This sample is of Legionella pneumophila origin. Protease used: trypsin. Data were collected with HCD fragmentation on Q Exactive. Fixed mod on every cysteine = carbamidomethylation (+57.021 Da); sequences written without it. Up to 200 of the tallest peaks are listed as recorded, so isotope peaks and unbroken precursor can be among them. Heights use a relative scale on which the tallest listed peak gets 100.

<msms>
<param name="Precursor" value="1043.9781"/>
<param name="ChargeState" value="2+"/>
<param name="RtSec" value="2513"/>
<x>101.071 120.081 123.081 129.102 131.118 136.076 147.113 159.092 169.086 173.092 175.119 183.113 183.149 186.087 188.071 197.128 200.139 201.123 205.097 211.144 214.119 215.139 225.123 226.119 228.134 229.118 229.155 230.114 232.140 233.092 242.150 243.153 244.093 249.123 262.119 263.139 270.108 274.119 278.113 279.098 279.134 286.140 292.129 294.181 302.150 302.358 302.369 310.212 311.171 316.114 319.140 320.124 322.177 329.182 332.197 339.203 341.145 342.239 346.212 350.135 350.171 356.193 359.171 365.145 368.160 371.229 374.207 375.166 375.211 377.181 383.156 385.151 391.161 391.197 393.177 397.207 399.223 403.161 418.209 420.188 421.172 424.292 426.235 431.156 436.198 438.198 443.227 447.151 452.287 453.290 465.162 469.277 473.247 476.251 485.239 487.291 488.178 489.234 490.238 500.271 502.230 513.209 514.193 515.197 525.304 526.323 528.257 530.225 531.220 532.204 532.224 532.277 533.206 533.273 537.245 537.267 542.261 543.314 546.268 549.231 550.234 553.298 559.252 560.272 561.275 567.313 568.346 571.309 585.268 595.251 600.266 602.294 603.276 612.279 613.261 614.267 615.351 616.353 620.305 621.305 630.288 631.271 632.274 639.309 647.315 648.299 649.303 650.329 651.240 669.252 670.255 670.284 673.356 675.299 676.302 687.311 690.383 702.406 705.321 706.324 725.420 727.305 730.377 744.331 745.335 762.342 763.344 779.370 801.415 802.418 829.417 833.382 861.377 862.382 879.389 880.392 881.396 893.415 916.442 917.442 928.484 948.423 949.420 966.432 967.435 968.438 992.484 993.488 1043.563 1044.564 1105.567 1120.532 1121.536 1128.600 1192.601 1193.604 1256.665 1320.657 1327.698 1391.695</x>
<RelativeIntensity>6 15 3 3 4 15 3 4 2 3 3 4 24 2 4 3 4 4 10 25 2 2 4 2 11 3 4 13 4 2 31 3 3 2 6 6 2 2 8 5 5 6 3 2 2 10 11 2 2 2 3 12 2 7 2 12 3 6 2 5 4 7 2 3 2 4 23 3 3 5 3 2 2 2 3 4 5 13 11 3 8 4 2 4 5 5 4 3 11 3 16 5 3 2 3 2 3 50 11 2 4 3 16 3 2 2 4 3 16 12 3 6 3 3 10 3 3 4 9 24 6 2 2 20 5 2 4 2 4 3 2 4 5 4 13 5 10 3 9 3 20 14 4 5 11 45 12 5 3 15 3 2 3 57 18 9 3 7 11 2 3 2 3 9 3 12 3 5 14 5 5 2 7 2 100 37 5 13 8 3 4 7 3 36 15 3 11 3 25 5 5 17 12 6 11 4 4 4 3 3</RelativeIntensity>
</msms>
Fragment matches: 136.076: Imm-Y | 893.415: y8 | 762.342: y7-NH3 | 1192.601: y11 | 992.484: y9 | 537.245: y5 | 278.113: b2 | 1128.600: y11-CH4SO | 101.071: Imm-Q | 436.198: y4 | 829.417: y8-CH4SO | 650.329: y6 | 1105.567: y10 | 779.370: y7 | 1193.604: y11+i | 1320.657: y12 | 1256.665: y12-CH4SO | 928.484: y9-CH4SO | 232.140: y2 | 175.119: y1 | 473.247: y5-CH4SO | 365.145: b3 | 1327.698: y13-CH4SO | 763.344: y7-NH3+i | 1391.695: y13 | 993.488: y9+i
Hits: {"YNSSDEAQSLVNEITGM[Oxidation]GR": 0.90}
Modified residues: oxidation on M17
Share of listed intensity explained: 10%
Bonds covered: 14 of 18
From protein: Enoyl-[acyl-carrier-protein] reductase FabL (fabL, A0AAN5Q458)
Residues: 40-58
Peptide ends: one end was not made by the enzyme